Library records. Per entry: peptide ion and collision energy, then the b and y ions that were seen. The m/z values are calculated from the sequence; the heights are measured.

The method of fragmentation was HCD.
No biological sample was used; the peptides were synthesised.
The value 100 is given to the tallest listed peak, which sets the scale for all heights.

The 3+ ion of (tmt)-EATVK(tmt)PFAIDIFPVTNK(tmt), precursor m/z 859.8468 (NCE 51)
mz 531.298 intensity 100 (b3)
mz 359.213 intensity 71 (b1)
mz 430.250 intensity 64 (b2)
mz 630.366 intensity 39 (b4)
mz 376.276 intensity 34 (y1)
mz 591.366 intensity 33 (y3)
mz 494.316 intensity 31 (b5++)
mz 490.319 intensity 24 (y2)
mz 616.376 intensity 19 (b7++)
mz 787.488 intensity 16 (y5)
mz 765.950 intensity 15 (b10++)
mz 651.895 intensity 11 (b8++)
mz 690.435 intensity 8 (y4)
mz 987.624 intensity 6 (b5)
mz 542.842 intensity 4 (b6++)
mz 934.556 intensity 3 (y6)
mz 1047.640 intensity 2 (y7)
mz 708.437 intensity 1 (b9++)
mz 1101.632 intensity 1 (b16++)
mz 1231.745 intensity 1 (b7)

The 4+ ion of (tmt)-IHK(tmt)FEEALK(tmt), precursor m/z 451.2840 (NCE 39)
mz 376.276 intensity 100 (y1)
mz 419.289 intensity 82 (b3++)
mz 343.254 intensity 60 (b1)
mz 240.660 intensity 55 (b2++)
mz 489.360 intensity 47 (y2)
mz 557.345 intensity 24 (b5++)
mz 621.866 intensity 23 (b6++)
mz 560.397 intensity 22 (y3)
mz 279.862 intensity 19 (b3+++)
mz 492.823 intensity 13 (b4++)
mz 480.313 intensity 12 (b2)
mz 371.899 intensity 9 (b5+++)
mz 689.440 intensity 9 (y4)
mz 328.885 intensity 6 (b4+++)
mz 414.913 intensity 5 (b6+++)
mz 657.385 intensity 3 (b7++)
mz 245.184 intensity 2 (y2++)
mz 818.482 intensity 2 (y5)
mz 965.551 intensity 1 (y6)

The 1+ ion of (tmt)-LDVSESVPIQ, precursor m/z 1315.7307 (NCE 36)
mz 860.456 intensity 100 (b6)
mz 458.281 intensity 83 (b2)
mz 773.424 intensity 79 (b5)
mz 644.382 intensity 29 (b4)
mz 557.350 intensity 27 (b3)
mz 959.525 intensity 14 (b7)
mz 343.254 intensity 13 (b1)
mz 147.076 intensity 7 (y1)
mz 357.213 intensity 5 (y3)
mz 260.160 intensity 3 (y2)
mz 1056.578 intensity 3 (b8)
mz 1169.661 intensity 1 (b9)

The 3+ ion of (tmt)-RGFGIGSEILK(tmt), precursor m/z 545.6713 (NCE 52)
mz 376.276 intensity 100 (y1)
mz 630.369 intensity 70 (b10++)
mz 489.360 intensity 67 (y2)
mz 324.195 intensity 27 (b4++)
mz 386.271 intensity 18 (b1)
mz 409.248 intensity 16 (b6++)
mz 647.383 intensity 16 (b4)
mz 222.150 intensity 12 (b2++)
mz 452.764 intensity 10 (b7++)
mz 193.639 intensity 9 (b1++)
mz 602.444 intensity 9 (y3)
mz 517.285 intensity 8 (b8++)
mz 590.361 intensity 7 (b3)
mz 817.488 intensity 6 (b6)
mz 1033.563 intensity 6 (b8)
mz 380.737 intensity 5 (b5++)
mz 904.520 intensity 5 (b7)
mz 295.684 intensity 4 (b3++)
mz 443.293 intensity 4 (b2)
mz 760.467 intensity 3 (b5)
mz 875.540 intensity 2 (y6)
mz 731.486 intensity 1 (y4)

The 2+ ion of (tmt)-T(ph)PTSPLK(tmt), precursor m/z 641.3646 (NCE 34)
mz 411.184 intensity 100 (b1)
mz 871.545 intensity 87 (y6)
mz 586.413 intensity 47 (y3)
mz 376.276 intensity 21 (y1)
mz 673.445 intensity 18 (y4)
mz 774.492 intensity 6 (y5)
mz 489.360 intensity 3 (y2)
mz 436.276 intensity 2 (y6++)
mz 906.453 intensity 1 (b6)

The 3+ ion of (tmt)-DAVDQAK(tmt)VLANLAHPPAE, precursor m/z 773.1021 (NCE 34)
mz 413.203 intensity 100 (y4)
mz 884.522 intensity 55 (b13++)
mz 792.461 intensity 41 (b11++)
mz 849.004 intensity 40 (b12++)
mz 316.150 intensity 22 (y3)
mz 953.052 intensity 14 (b14++)
mz 643.379 intensity 13 (b8++)
mz 630.330 intensity 11 (b4)
mz 699.922 intensity 11 (b9++)
mz 735.440 intensity 11 (b10++)
mz 593.845 intensity 8 (b7++)
mz 345.197 intensity 6 (b1)
mz 219.098 intensity 3 (y2)
mz 416.234 intensity 3 (b2)
mz 515.303 intensity 3 (b3)
mz 148.060 intensity 2 (y1)
mz 550.262 intensity 2 (y5)
mz 758.388 intensity 2 (b5)
mz 844.488 intensity 1 (y14++)
mz 1186.683 intensity 1 (b7)
mz 1285.752 intensity 1 (b8)
mz 1768.037 intensity 1 (b13)

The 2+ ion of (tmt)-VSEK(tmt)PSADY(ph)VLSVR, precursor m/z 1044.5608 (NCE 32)
mz 902.571 intensity 100 (b4)
mz 175.119 intensity 83 (y1)
mz 816.402 intensity 79 (y6)
mz 329.239 intensity 73 (b1)
mz 1186.550 intensity 69 (y10)
mz 545.313 intensity 48 (b3)
mz 1272.720 intensity 38 (b8)
mz 361.219 intensity 30 (y3)
mz 880.445 intensity 28 (y13++)
mz 274.187 intensity 24 (y2)
mz 416.271 intensity 21 (b2)
mz 772.408 intensity 21 (y11++)
mz 636.864 intensity 16 (b8++)
mz 474.303 intensity 15 (y4)
mz 864.455 intensity 13 (b11++)
mz 957.505 intensity 12 (b13++)
mz 807.913 intensity 11 (b10++)
mz 1002.466 intensity 10 (y8)
mz 1089.498 intensity 10 (y9)
mz 573.372 intensity 7 (y5)
mz 758.378 intensity 7 (b9++)
mz 931.428 intensity 7 (y7)
mz 1086.656 intensity 6 (b6)
mz 1543.808 intensity 6 (y11)
mz 1914.003 intensity 6 (b13)
mz 1157.693 intensity 4 (b7)
mz 907.971 intensity 3 (b12++)
mz 999.624 intensity 3 (b5)
mz 1727.902 intensity 3 (b11)
mz 836.929 intensity 2 (y12++)
mz 1614.818 intensity 2 (b10)

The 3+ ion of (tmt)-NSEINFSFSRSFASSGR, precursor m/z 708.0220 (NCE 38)
mz 560.288 intensity 100 (b3)
mz 787.415 intensity 69 (b5)
mz 175.119 intensity 60 (y1)
mz 711.342 intensity 52 (y7)
mz 673.372 intensity 51 (b4)
mz 344.213 intensity 30 (b1)
mz 781.889 intensity 30 (y14++)
mz 974.474 intensity 29 (b16++)
mz 624.310 intensity 21 (y6)
mz 477.242 intensity 20 (y5)
mz 431.245 intensity 19 (b2)
mz 889.926 intensity 19 (y16++)
mz 406.204 intensity 17 (y4)
mz 934.483 intensity 15 (b6)
mz 706.362 intensity 14 (b10++)
mz 319.172 intensity 10 (y3)
mz 858.931 intensity 10 (b13++)
mz 668.326 intensity 9 (y12++)
mz 846.410 intensity 9 (y15++)
mz 902.447 intensity 9 (b14++)
mz 1021.515 intensity 9 (b7)
mz 232.140 intensity 8 (y2)
mz 477.741 intensity 7 (y9++)
mz 551.275 intensity 7 (y10++)
mz 725.347 intensity 7 (y13++)
mz 945.963 intensity 7 (b15++)
mz 434.225 intensity 4 (y8++)
mz 749.878 intensity 4 (b11++)
mz 1168.584 intensity 3 (b8)

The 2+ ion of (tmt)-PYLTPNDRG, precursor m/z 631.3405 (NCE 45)
mz 232.140 intensity 100 (y2)
mz 490.286 intensity 69 (b2)
mz 603.370 intensity 48 (b3)
mz 558.263 intensity 36 (y5)
mz 704.418 intensity 24 (b4)
mz 772.395 intensity 10 (y7)
mz 347.167 intensity 9 (y3)
mz 659.311 intensity 9 (y6)
mz 935.458 intensity 7 (y8)
mz 327.223 intensity 5 (b1)
mz 461.210 intensity 4 (y4)

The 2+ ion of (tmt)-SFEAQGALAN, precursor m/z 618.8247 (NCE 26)
mz 920.468 intensity 100 (b7)
mz 204.098 intensity 44 (y2)
mz 133.061 intensity 30 (y1)
mz 1033.552 intensity 30 (b8)
mz 849.430 intensity 20 (b6)
mz 792.409 intensity 18 (b5)
mz 317.182 intensity 11 (y3)
mz 664.350 intensity 9 (b4)
mz 593.313 intensity 8 (b3)
mz 1104.589 intensity 6 (b9)
mz 573.299 intensity 3 (y6)
mz 388.219 intensity 2 (y4)